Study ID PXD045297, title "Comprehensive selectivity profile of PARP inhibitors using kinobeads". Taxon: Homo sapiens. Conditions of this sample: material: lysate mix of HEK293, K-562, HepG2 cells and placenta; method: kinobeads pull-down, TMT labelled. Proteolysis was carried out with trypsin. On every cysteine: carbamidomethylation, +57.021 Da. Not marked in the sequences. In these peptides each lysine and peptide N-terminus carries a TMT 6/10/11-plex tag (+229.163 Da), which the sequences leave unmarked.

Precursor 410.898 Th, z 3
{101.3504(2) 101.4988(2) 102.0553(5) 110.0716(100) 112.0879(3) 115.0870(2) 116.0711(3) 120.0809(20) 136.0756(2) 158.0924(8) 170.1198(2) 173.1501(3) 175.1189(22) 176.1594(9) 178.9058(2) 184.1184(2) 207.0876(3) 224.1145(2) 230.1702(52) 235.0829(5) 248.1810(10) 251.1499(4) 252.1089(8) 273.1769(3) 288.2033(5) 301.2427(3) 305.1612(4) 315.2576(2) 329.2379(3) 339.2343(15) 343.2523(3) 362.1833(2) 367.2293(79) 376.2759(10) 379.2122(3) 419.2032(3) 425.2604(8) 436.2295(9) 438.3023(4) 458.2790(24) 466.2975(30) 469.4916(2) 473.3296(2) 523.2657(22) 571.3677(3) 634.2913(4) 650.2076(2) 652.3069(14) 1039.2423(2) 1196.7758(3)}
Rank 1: HVLESGGFR
Confidence: 99%
Chemical formula: C52[13C]4H88N15[15N]O15; Matched intensity: 75%; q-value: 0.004; From protein: Pyrroline-5-carboxylate reductase 1, mitochondrial (PYCR1, P32322); Protein positions: 243-251; Protein's organism: Homo sapiens; Measured neutral mass: 1229.672 Da; Termini: one end was not made by the enzyme; Residues the ladder does not order: G7-F8
Peak assignments: 102.0553 is Imm-E, 110.0716 is Imm-H, 112.0879 is Imm-R-NH3, 120.0809 is Imm-F, 158.0924 is y1-NH3, 175.1189 is y1, 184.1184 is b1 2+, 230.1702 is intact tag, 305.1612 is y2-NH3, 339.2343 is a1, 362.1833 is y3-NH3, 367.2293 is b1, 379.2122 is y3, 419.2032 is y4-NH3, 436.2295 is y4, 438.3023 is a2, 466.2975 is b2, 523.2657 is y5, 634.2913 is y6-H2O, 652.3069 is y6